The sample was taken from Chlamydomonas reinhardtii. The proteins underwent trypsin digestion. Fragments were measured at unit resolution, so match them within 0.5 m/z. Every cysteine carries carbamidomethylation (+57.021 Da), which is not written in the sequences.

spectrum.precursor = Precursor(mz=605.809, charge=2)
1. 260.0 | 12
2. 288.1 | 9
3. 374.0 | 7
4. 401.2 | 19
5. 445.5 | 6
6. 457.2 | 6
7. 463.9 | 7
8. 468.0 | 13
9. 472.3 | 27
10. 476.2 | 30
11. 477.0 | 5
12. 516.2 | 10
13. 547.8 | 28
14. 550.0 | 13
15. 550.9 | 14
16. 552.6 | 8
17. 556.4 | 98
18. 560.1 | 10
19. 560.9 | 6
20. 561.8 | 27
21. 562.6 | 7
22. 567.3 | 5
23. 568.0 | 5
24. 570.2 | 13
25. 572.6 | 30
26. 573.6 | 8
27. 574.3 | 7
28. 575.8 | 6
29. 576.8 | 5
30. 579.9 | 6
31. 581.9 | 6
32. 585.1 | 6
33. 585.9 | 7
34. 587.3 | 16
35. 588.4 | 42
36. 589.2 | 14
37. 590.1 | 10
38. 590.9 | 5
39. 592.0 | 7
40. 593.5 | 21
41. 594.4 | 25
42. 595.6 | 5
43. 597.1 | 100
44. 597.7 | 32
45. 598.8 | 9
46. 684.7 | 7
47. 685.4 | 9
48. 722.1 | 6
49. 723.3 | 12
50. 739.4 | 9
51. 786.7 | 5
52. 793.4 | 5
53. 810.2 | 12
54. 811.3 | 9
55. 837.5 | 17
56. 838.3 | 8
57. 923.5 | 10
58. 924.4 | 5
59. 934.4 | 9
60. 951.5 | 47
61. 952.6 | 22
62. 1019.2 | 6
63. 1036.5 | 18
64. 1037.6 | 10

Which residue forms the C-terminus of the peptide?
That is arginine (R).

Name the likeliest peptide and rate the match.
{"VCNNNHALIR": "near certain, 99%"}

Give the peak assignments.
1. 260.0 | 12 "b2+"
2. 288.1 | 9 "y2+"
3. 374.0 | 7 "b3+"
4. 401.2 | 19 "y3+"
5. 445.5 | 6 "?"
6. 457.2 | 6 "?"
7. 463.9 | 7 "?"
8. 468.0 | 13 "?"
9. 472.3 | 27 "y4+"
10. 476.2 | 30 "y8++"
11. 477.0 | 5 "?"
12. 516.2 | 10 "?"
13. 547.8 | 28 "?"
14. 550.0 | 13 "?"
15. 550.9 | 14 "?"
16. 552.6 | 8 "?"
17. 556.4 | 98 "y9++"
18. 560.1 | 10 "?"
19. 560.9 | 6 "?"
20. 561.8 | 27 "?"
21. 562.6 | 7 "?"
22. 567.3 | 5 "?"
23. 568.0 | 5 "?"
24. 570.2 | 13 "?"
25. 572.6 | 30 "?"
26. 573.6 | 8 "?"
27. 574.3 | 7 "a5+"
28. 575.8 | 6 "?"
29. 576.8 | 5 "?"
30. 579.9 | 6 "?"
31. 581.9 | 6 "?"
32. 585.1 | 6 "?"
33. 585.9 | 7 "?"
34. 587.3 | 16 "?"
35. 588.4 | 42 "?"
36. 589.2 | 14 "?"
37. 590.1 | 10 "?"
38. 590.9 | 5 "?"
39. 592.0 | 7 "?"
40. 593.5 | 21 "?"
41. 594.4 | 25 "?"
42. 595.6 | 5 "?"
43. 597.1 | 100 "precursor-H2O++"
44. 597.7 | 32 "precursor-NH3++"
45. 598.8 | 9 "?"
46. 684.7 | 7 "?"
47. 685.4 | 9 "?"
48. 722.1 | 6 "b6-NH3+"
49. 723.3 | 12 "y6+"
50. 739.4 | 9 "b6+"
51. 786.7 | 5 "?"
52. 793.4 | 5 "?"
53. 810.2 | 12 "b7+"
54. 811.3 | 9 "?"
55. 837.5 | 17 "y7+"
56. 838.3 | 8 "y7+ isotope"
57. 923.5 | 10 "b8+"
58. 924.4 | 5 "b8+ isotope"
59. 934.4 | 9 "y8-NH3+"
60. 951.5 | 47 "y8+"
61. 952.6 | 22 "y8+ isotope"
62. 1019.2 | 6 "?"
63. 1036.5 | 18 "b9+"
64. 1037.6 | 10 "b9+ isotope"

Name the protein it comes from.
Uncharacterized protein (CHLRE_08g358556v5, A8JIE5), residues 23 to 32.

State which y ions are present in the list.
y2, y3, y4, y6, y7, y8 and y9.

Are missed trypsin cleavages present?
There are none.

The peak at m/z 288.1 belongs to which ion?
The identity of the m/z 288.1 peak is y2+: the last 2 residues (IR), charge 1+.